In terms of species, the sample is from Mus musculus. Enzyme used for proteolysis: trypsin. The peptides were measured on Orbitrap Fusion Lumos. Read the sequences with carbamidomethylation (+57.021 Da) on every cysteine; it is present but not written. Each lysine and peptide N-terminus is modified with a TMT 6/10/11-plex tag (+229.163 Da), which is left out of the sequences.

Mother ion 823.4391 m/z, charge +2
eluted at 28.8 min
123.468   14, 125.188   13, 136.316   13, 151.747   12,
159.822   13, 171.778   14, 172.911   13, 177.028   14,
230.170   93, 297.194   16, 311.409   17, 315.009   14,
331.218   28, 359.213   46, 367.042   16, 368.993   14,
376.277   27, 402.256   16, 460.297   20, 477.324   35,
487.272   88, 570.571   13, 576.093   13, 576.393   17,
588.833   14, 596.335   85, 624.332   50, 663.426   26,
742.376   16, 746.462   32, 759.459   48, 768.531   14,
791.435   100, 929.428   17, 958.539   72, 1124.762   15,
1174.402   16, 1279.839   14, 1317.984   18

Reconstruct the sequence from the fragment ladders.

The precursor ion at m/z 823.4391 carries charge 2+, so its neutral mass is 1644.864 Da.

Start at 19.018 (water plus a proton) and follow the y series from the C-terminus:
y1 376.277: +357.259 = K(+229.16)
y2 477.324: +101.047 = T
y3 576.393: +99.069 = V
y4 663.426: +87.033 = S
From the final y ion to the full peptide (MH+): 982.44 = an unread stretch

b series from the N-terminal end, starting value H+ (1.007):
b1 359.213: +358.206 = E with the terminal +229.16
b2 487.272: +128.059 = Q
b3 624.332: +137.060 = H

Between the cleavages of b 624.332 and y 663.426, by the precursor mass: 359.12 = an unread stretch

Together the steps give EQH<359.12>SVTK, with each open stretch written as its mass.

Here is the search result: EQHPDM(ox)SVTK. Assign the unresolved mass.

359.12 Da is PDM(ox), whose residues add up to 359.115.
Its calculated mass is 1644.855 Da, and the precursor gives 1644.864.

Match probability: 99%
What each peak is: 230.170 = cleaved tag; 331.218 = a1; 359.213 = b1; 376.277 = y1; 460.297 = y2-NH3; 477.324 = y2; 487.272 = b2; 576.393 = y3; 596.335 = a3; 624.332 = b3; 663.426 = y4; 746.462 = y5-CH4SO; 791.435 = precursor-CH4SO(2+); 958.539 = y7-CH4SO